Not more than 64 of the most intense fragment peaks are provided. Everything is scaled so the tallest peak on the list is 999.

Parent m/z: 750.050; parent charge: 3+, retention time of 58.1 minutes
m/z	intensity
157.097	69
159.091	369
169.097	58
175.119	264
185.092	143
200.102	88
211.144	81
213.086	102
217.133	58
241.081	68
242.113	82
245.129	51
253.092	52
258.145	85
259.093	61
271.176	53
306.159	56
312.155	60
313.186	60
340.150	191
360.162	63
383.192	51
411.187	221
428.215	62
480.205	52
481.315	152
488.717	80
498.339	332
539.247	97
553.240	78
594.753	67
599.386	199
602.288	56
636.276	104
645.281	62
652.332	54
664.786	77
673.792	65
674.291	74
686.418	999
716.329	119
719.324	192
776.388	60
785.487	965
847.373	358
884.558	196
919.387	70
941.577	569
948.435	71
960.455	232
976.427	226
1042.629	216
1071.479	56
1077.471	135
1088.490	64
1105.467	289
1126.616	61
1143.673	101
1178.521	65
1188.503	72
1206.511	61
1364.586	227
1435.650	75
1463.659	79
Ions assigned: 686.42: y6+, 785.49: y7+, 941.58: y9+, 159.09: Imm-W, 498.34: y4+, 1105.47: b8+, 175.12: y1+, 1364.59: b11+, 976.43: b7+, 1042.63: y10+, 599.39: y5+, 884.56: y8+, 719.32: b5+, 481.32: y4-NH3+, 1077.47: a8+, 1143.67: y11+, 258.15: int TGV, 211.14: int PL, 488.72: b7++, 1463.66: b12+, 553.24: b8++, 1435.65: a12+, 674.29: b11-H2O++ 13C, 1188.50: b9-H2O+, 948.44: a7+, 157.10: int GV, 241.08: int EE-H2O, 594.75: b9-H2O++, 1178.52: a9+, 673.79: b11-H2O++, 360.16: b5++, 645.28: b10-H2O++, 259.09: int EE, 1206.51: b9+, 306.16: a2+, 271.18: y2-NH3+, 480.21: b7-NH3++
ID: WFRNDQEETTGVVSTPLIR, probability 99%
PTMs: none
Elemental formula: C99H154N28O32
Calculated mass: 2247.1284 Da
Intensity explained: 72%
Bond coverage: 11 of 18
Protein match: HLA class II histocompatibility antigen, DQ beta 1 chain (HLA-DQB1, P01920)
Location: 163-181
Residues the ladder does not order: W1-D5, Q6-E7, P16-I18

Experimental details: The sample comes from Homo sapiens. Sample conditions: clinical group: rheumatoid arthritis; material: CD8+ T cells; treatment: tocilizumab; time: 4 months; method: LC-MS/MS Q Exactive. Proteins were digested with trypsin. Fragmentation was done with HCD.